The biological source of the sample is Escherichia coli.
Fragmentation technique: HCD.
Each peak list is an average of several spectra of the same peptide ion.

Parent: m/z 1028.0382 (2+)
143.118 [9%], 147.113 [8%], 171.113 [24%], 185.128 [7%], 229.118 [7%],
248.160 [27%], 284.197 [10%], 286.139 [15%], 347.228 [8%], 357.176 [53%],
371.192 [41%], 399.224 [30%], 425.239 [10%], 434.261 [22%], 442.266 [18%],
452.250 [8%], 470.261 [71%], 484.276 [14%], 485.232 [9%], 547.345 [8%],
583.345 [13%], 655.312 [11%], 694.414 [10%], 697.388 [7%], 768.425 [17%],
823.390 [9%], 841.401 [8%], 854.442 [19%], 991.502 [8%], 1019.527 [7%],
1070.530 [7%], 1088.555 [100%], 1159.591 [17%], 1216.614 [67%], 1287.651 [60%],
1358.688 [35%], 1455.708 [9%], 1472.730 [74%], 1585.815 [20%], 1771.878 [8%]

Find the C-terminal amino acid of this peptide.
The residue is lysine (K).

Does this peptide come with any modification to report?
Yes, the following: carbamidomethylation on C14.

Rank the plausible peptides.
* VAIDAINAAGAPHC(+57.02)FLSVTK 99%

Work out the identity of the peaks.
1088.555 (y9) | 1472.730 (y14) | 470.261 (b5) | 1216.614 (y11) | 1287.651 (y12) | 371.192 (int(AIDA)) | 1358.688 (y13) | 399.224 (b4) | 248.160 (y2) | 171.113 (b2) | 434.261 (y4) | 1585.815 (y15) | 854.442 (y7) | 442.266 (a5) | 768.425 (b8) | 1159.591 (y10) | 583.345 (b6) | 694.414 (y6) | 284.197 (b3) | 1455.708 (y14-17) | 143.118 (a2) | 147.113 (y1) | 1771.878 (y17) | 547.345 (y5) | 991.502 (y8) | 347.228 (y3) | 452.250 (b5-18) | 1019.527 (parent-17^2) | 229.118 (int(ID)) | 185.128 (int(AI)) | 697.388 (b7)

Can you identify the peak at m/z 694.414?
That peak, m/z 694.414, is y6: the last 6 residues (FLSVTK), charge 1+.

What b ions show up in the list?
b2, b3, b4, b5, b6, b7 and b8.

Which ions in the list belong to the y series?
y1, y2, y3, y4, y5, y6, y7, y8, y9, y10, y11, y12, y13, y14, y15 and y17.

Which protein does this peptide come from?
Phospho-2-dehydro-3-deoxyheptonate aldolase, Phe-sensitive (aroG, P0AB91), residues 195 to 214.